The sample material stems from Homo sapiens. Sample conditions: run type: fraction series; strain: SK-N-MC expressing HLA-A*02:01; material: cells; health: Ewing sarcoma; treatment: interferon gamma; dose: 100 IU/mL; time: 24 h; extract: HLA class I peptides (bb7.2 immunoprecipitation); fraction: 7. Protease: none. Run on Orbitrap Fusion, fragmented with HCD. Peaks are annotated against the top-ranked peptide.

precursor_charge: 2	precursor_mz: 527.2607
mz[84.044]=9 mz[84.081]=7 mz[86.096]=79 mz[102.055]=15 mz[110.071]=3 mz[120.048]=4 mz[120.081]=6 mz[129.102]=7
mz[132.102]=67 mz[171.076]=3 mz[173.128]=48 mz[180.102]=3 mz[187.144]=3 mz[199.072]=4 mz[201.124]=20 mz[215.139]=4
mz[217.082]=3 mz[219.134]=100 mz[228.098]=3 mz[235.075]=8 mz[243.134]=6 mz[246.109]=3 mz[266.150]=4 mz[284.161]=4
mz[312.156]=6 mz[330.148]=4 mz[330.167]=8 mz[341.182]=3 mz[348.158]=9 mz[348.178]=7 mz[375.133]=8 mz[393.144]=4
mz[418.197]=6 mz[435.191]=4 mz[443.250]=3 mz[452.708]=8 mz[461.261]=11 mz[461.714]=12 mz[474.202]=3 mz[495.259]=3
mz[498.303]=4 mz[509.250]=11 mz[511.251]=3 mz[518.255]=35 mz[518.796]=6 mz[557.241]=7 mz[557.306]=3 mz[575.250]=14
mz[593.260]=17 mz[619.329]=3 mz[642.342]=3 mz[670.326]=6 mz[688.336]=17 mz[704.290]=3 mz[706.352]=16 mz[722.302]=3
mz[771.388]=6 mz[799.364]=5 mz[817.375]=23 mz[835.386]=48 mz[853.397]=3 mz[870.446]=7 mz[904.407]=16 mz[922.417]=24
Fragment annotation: {"imm(E-H2O)": 84.044, "imm(L/I)": 86.096, "imm(E)": 102.055, "y1": 132.102, "a2": 173.128, "int(TL-CO)": 187.144, "int(ES-H2O)": 199.072, "b2": 201.124, "int(TL)": 215.139, "int(ES)": 217.082, "y2": 219.134, "int(SGT-H2O)": 228.098, "int(M(ox)S)": 235.075, "int(LE)": 243.134, "int(SGT)": 246.109, "b3-CH4SO": 284.161, "b3-H2O": 330.148, "y3-H2O": 330.167, "b3": 348.158, "y3": 348.178, "int(M(ox)SGT)": 393.144, "b4": 435.191, "y4-H2O": 443.250, "y4": 461.261, "b5-H2O": 474.202, "parent-CH4SO++": 495.259, "parent-H2O++": 518.255, "b6-H2O": 575.250, "b6": 593.260, "y6": 619.329, "b7-CH4SO": 642.342, "b7-H2O": 688.336, "b8-CH4SO": 771.388, "b8-H2O": 817.375, "b8": 835.386, "y8": 853.397, "b9-H2O": 904.407, "b9": 922.417}
Proposed peptide: SLM(ox)SGTLESL 99%
Mass error: +0.8 ppm; Intensity explained: 81%; Bonds covered: 7 of 9; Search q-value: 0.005; Source protein: TBC1 domain family member 10B (TBC1D10B, Q4KMP7); Location: 274-283